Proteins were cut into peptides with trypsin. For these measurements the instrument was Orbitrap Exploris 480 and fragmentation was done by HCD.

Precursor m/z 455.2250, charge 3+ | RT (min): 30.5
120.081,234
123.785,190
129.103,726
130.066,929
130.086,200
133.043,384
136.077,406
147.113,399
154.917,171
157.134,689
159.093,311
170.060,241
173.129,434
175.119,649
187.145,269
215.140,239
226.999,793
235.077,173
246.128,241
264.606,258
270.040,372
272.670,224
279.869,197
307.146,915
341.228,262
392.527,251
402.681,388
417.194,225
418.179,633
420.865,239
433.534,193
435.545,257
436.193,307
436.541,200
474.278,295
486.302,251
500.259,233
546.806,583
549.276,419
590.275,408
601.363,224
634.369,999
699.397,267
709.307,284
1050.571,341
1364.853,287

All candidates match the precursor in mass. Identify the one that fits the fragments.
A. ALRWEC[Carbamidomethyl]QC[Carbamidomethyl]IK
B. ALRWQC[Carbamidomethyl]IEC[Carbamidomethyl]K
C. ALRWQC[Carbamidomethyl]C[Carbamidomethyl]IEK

Option B: ALRWQC[Carbamidomethyl]IEC[Carbamidomethyl]K. The b and y ions that match come to 3 for A, 7 for B and 5 for C.

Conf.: firm, 99%
Annotated peaks:
* 129.103 = y1-H2O
* 130.086 = y1-NH3
* 133.043 = C(cam) immonium
* 147.113 = y1
* 157.134 = a2
* 159.093 = W immonium
* 307.146 = y2
* 341.228 = b3
* 418.179 = y3-H2O
* 436.193 = y3
* 549.276 = y4
* 590.275 = y8++
* 709.307 = y5